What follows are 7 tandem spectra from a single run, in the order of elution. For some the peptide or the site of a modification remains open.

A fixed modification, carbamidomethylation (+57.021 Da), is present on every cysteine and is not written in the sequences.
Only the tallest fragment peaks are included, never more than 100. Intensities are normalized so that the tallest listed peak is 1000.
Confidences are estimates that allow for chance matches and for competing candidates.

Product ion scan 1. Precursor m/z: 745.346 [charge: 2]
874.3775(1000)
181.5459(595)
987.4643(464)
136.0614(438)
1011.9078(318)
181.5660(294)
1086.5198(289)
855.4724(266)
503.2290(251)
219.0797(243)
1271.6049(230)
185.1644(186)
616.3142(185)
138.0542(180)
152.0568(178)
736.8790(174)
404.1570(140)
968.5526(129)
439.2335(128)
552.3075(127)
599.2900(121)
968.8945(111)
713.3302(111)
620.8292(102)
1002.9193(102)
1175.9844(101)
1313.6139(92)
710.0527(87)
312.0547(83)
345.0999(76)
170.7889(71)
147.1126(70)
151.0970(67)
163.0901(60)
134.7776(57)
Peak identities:
147.1126	y1
219.0797	b2
404.1570	b4
503.2290	b5
599.2900	b6-NH3
616.3142	b6
874.3775	y7
987.4643	y8
1086.5198	y9
1271.6049	y11
Assignment: AM(ox)GQVLPDEEQEK
Reliability: 0.90

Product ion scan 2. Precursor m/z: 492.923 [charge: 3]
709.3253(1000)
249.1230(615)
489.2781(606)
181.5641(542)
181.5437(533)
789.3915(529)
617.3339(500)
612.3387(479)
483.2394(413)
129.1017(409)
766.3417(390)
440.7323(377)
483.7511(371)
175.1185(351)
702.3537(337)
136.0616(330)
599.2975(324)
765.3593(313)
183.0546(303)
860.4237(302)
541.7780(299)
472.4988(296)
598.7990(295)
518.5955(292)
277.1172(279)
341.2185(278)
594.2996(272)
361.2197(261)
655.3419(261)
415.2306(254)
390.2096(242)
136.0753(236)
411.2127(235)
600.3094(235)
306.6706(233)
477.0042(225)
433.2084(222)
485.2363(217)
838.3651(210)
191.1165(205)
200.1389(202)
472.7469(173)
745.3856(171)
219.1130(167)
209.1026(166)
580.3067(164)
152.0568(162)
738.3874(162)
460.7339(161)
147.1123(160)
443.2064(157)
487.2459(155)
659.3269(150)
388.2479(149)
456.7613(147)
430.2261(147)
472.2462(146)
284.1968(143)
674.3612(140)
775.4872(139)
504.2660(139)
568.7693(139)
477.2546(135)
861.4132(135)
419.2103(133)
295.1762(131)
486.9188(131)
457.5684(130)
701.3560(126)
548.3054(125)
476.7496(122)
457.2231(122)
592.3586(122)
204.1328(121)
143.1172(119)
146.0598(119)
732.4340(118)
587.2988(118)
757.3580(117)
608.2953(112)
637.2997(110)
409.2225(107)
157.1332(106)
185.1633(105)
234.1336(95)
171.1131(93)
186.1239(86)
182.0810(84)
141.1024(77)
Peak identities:
175.1185	y1
361.2197	y3
472.2462	y4-NH3
486.9188	parent-H2O³⁺
487.2459	parent-NH3³⁺
489.2781	y4
504.2660	b4
587.2988	y11²⁺
600.3094	b5-NH3
617.3339	b5
674.3612	b6
789.3915	b7
860.4237	b8
Assignment: FREALGDAQQSVR
Reliability: 0.99

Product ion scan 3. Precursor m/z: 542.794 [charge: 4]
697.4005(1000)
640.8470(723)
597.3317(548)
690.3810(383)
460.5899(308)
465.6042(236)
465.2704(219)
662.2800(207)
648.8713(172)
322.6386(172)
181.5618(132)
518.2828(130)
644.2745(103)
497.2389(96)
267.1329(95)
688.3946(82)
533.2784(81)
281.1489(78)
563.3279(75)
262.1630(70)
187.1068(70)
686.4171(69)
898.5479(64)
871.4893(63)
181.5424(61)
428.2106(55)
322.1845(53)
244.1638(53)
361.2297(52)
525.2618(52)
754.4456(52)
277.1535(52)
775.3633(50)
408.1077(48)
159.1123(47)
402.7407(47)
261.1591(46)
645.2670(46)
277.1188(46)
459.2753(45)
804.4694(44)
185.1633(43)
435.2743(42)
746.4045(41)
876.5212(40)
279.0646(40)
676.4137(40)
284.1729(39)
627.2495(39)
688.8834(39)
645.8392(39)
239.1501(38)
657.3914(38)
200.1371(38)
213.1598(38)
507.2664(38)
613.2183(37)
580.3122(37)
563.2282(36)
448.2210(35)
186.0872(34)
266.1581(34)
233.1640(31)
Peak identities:
284.1729	y2
428.2106	b4
465.2704	y12³⁺
465.6042	y12³⁺ isotope
497.2389	b5-H2O
518.2828	y4
644.2745	b6-H2O
648.8713	y11²⁺
662.2800	b6
688.3946	y12-H2O²⁺
688.8834	y12-NH3²⁺
697.4005	y12²⁺
746.4045	y6
775.3633	b7
Assignment: QEAVSM(ox)IPPLLLNVEPHHK
Reliability: 0.90

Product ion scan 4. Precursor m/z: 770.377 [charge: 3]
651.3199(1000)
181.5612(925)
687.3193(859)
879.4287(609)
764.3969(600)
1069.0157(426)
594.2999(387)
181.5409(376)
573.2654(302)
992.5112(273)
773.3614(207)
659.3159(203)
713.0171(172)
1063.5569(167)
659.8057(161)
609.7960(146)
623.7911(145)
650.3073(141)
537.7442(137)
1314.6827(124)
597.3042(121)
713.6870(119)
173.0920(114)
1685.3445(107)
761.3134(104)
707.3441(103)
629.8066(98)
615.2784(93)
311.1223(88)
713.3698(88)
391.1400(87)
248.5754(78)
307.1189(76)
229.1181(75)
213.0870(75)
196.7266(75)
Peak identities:
173.0920	b2
213.0870	PD internal
229.1181	LD internal
594.2999	y5
615.2784	b12-NH3²⁺
623.7911	b12²⁺
650.3073	b13-H2O²⁺
651.3199	y6
659.3159	b13²⁺
707.3441	b14-NH3²⁺
713.0171	y20³⁺
764.3969	y7
773.3614	b15²⁺
879.4287	y8
992.5112	y9
1063.5569	y10
1069.0157	y20²⁺
Assignment: ATPDGSERGDFLALDLGGTNFR
Reliability: 0.90

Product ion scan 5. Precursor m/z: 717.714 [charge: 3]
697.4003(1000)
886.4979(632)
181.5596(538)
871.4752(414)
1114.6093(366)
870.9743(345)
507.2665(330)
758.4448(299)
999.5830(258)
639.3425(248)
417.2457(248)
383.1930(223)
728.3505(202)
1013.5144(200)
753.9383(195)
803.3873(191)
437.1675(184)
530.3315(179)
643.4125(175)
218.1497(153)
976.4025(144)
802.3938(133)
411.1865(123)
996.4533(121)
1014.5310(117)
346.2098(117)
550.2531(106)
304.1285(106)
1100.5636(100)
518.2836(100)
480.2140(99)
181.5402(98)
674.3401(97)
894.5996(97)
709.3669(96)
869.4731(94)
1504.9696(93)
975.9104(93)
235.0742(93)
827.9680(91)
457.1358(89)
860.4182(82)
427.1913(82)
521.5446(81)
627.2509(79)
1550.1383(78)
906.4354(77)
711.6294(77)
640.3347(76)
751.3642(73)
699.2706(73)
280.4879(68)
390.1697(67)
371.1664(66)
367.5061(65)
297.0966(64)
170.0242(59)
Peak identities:
383.1930	a4
411.1865	b4
518.2836	y4
697.4003	y12²⁺
753.9383	y13²⁺
870.9743	y15²⁺
871.4752	y15²⁺ isotope
1114.6093	b11-CH4SO
Assignment: (pyro)-QEAVSM(ox)IPPLLLNVEPHHK
Reliability: 0.60

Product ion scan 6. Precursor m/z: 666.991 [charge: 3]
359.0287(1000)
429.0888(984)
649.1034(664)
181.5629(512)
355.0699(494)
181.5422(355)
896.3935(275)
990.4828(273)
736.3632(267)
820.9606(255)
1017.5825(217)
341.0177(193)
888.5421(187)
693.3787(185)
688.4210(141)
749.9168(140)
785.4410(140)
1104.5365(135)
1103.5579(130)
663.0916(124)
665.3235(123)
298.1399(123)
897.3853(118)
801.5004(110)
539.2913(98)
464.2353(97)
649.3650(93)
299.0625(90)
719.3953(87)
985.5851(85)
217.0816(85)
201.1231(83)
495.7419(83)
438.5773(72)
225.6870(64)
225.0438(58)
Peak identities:
201.1231	b2
495.7419	b8²⁺
665.3235	y5
736.3632	y6
896.3935	y7
990.4828	b8
1103.5579	b9
Assignment: VTRVEFEELCADLFDR
Reliability: 0.90
Probably mixed in: DTVESLITVVEK/2 at m/z 666.87, with b2 217.0816, y6 688.4210, y7 801.5004, y8 888.5421, y9 1017.5825

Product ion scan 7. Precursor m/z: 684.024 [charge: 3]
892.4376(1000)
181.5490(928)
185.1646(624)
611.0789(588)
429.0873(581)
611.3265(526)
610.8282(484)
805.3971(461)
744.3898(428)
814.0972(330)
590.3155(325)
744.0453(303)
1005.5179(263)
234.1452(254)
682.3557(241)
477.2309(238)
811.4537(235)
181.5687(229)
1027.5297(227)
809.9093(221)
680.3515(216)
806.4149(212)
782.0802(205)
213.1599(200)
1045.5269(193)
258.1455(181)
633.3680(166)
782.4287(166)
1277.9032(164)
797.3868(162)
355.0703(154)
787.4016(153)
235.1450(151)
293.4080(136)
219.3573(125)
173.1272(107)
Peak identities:
185.1646	a2
213.1599	b2
234.1452	y2
477.2309	y4
590.3155	y5
787.4016	y7-H2O
811.4537	b8-H2O
892.4376	y8
1005.5179	y9
1027.5297	b10-H2O
Assignment: VLSLETSVSELSSQLNESK
Reliability: 0.90

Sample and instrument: Sample: Mus musculus. Immortalized mouse bone-marrow-derived macrophages were stimulated with hexa-acylated Kdo2-lipid A or tetra-acylated lipid IVa extracellularly, by transfection, or by Pam3CSK4 priming followed by transfection (non-canonical inflammasome stimulation), and profiled by label-free proteomics. These runs are a pilot comparing acyloxyacyl hydrolase (AOAH) knockout and wild-type macrophages under double stimulation with Kdo2-lipid A. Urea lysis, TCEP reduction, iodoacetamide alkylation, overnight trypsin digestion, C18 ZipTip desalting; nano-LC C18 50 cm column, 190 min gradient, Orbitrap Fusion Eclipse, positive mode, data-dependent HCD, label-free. Digestion protease: trypsin. Fragmented using HCD.